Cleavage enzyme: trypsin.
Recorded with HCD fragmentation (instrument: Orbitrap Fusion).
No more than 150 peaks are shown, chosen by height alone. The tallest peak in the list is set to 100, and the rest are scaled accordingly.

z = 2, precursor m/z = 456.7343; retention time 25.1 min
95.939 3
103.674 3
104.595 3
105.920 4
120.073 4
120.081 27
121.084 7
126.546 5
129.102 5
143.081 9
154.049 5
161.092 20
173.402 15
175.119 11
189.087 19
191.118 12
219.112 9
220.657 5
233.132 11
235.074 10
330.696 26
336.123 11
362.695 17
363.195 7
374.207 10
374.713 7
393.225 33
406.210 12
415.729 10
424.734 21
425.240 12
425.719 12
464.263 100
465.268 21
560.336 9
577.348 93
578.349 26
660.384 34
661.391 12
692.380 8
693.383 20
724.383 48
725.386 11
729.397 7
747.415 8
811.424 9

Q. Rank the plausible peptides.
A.
1) TSM[Oxidation]IAAFR, confident, 99%

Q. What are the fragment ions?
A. 120.081 Imm-F, 121.084 Imm-F isotope, 143.081 int. AA, 161.092 a2, 175.119 y1, 189.087 b2, 191.118 int. AF-CO, 219.112 int. AF, 235.074 int. SM[Oxidation], 330.696 y6-CH4SO++, 336.123 b3, 362.695 y6++, 363.195 y6++ isotope, 393.225 y3, 406.210 y7++, 424.734 parent-CH4SO++, 425.240 parent-CH4SO++ isotope, 464.263 y4, 465.268 y4 isotope, 577.348 y5, 578.349 y5 isotope, 660.384 y6-CH4SO, 661.391 y6-CH4SO isotope, 724.383 y6, 725.386 y6 isotope, 747.415 y7-CH4SO